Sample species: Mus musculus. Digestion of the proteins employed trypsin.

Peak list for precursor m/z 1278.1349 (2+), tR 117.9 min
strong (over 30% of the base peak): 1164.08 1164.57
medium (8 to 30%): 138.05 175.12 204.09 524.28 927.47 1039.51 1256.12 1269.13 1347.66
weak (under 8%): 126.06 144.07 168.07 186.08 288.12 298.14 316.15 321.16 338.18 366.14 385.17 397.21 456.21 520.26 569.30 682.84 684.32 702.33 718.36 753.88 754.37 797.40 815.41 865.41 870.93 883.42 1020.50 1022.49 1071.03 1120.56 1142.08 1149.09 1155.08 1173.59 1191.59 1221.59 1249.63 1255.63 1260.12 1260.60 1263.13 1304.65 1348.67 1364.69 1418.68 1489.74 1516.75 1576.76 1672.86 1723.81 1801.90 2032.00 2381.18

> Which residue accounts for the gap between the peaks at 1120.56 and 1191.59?
The difference is 71.03, which corresponds to alanine (A), residue mass 71.04.

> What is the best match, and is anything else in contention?
IDSVTGEIFSAAPLDRETESVYR (prob. 99%)

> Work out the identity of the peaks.
y21²⁺ (1164.08) | p-H2O²⁺ (1269.13) | y8 (1039.51) | y4 (524.28) | y1 (175.12) | y16²⁺ (927.47) | y11-NH3 (1347.66) | y6 (754.37) | y15-NH3 (1723.81) | b7 (702.33) | y21-H2O²⁺ (1155.08) | y7 (883.42) | y14²⁺ (797.40) | b19 (2032.00) | y8-NH3 (1022.49) | y18²⁺ (1020.50) | y12-NH3 (1418.68) | y15²⁺ (870.93) | y14-NH3 (1576.76) | b7-H2O (684.32) | y11²⁺ (682.84) | b11 (1120.56) | b17 (1801.90) | b3 (316.15) | y13²⁺ (753.88) | b12 (1191.59) | y2-NH3 (321.16) | b8 (815.41) | b3-H2O (298.14) | y11 (1364.69) | b15 (1516.75) | y2 (338.18) | int TGE (288.12) | y13-NH3 (1489.74) | y22²⁺ (1221.59) | y19²⁺ (1071.03) | y12²⁺ (718.36) | y7-H2O (865.41) | b16 (1672.86) | b22 (2381.18) | b12-H2O (1173.59) | y10-H2O (1249.63) | b4-H2O (397.21)